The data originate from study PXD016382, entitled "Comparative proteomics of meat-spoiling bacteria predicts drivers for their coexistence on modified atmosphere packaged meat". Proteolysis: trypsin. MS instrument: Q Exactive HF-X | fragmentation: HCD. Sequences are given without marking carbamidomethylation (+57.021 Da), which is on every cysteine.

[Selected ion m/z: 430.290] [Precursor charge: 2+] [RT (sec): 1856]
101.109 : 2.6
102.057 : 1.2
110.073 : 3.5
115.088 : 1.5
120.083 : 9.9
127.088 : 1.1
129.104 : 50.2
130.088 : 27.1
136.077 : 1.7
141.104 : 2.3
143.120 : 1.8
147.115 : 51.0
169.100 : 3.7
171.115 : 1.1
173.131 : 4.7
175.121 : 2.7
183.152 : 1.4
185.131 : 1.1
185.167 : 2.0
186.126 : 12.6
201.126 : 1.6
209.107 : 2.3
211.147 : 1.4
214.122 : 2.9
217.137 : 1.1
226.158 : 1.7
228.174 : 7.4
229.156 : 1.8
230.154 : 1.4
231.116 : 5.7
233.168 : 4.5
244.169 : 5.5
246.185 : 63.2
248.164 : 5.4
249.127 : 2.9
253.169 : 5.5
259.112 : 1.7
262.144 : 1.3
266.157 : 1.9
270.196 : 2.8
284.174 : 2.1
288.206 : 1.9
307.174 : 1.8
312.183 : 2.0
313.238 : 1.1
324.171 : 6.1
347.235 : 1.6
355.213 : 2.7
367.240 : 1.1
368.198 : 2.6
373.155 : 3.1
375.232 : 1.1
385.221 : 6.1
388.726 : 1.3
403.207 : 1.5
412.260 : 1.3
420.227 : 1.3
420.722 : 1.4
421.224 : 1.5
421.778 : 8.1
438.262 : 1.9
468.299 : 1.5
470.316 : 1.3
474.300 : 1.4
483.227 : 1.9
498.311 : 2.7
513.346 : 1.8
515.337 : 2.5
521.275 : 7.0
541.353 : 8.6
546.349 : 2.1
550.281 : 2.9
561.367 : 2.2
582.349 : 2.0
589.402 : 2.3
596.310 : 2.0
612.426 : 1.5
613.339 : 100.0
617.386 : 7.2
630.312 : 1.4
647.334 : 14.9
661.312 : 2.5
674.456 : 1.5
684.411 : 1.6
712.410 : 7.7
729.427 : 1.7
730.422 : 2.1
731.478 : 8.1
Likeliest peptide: KGITIVTK
Confidence: almost certain
Competing matches: none
PTMs: none
Theoretical neutral mass: 858.5539 Da
Matched intensity: 32%
Protein match: Dihydrolipoyl dehydrogenase (lpdA, A0A1D2L484)
Protein positions: 241-248
Species: Brochothrix thermosphacta
Measured neutral mass: 858.565 Da
What each peak is:
a1 101.109
y1-H2O 129.104
y1-NH3 130.088
y1 147.115
b2-NH3 169.100
b2 186.126
y2-H2O 230.154
y2 248.164
y3 347.235
prec-NH3 2+ 421.778
b5 513.346
y5 561.367
y6 674.456
y7 731.478